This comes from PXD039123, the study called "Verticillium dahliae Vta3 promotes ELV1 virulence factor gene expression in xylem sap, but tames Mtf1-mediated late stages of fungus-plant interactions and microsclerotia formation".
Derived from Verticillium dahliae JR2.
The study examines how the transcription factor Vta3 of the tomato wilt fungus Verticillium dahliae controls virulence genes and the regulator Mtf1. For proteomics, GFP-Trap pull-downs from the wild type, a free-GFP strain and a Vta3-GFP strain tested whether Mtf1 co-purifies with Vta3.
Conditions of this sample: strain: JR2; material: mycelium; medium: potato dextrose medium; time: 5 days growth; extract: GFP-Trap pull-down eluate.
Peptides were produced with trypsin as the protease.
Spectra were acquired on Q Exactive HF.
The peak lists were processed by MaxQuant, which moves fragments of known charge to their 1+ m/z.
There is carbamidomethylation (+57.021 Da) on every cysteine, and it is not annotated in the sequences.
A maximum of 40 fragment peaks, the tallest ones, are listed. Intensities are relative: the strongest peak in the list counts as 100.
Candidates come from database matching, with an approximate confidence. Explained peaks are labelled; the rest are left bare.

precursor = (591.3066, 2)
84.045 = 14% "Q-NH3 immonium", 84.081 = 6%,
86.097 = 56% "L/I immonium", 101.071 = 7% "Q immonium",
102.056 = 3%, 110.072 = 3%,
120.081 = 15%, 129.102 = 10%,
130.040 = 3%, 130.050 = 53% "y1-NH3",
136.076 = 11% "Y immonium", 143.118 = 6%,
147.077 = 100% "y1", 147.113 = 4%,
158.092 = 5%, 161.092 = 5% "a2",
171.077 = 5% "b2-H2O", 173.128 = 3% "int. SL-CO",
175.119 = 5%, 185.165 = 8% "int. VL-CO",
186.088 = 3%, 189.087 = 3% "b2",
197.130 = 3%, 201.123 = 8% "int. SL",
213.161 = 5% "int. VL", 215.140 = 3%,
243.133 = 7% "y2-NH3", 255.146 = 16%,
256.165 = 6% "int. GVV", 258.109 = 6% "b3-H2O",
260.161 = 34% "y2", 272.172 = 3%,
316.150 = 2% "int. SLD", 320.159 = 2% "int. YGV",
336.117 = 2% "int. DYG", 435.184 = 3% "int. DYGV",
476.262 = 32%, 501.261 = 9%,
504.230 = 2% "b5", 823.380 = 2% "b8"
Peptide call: TSSLDYGVVLQ - 99%
Calculated mass: 1180.5976 Da; Precursor mass error: +0.9 ppm; Share of listed intensity explained: 73%; Bond coverage: 5 of 10; From protein: Cupin type-2 domain-containing protein (BJF96_g7745, A0A2J8BW10); Protein positions: 105-115; Observed mass: 1180.599 Da; Residues whose order the peaks leave open: T1-S2, S3-D5, Y6-V8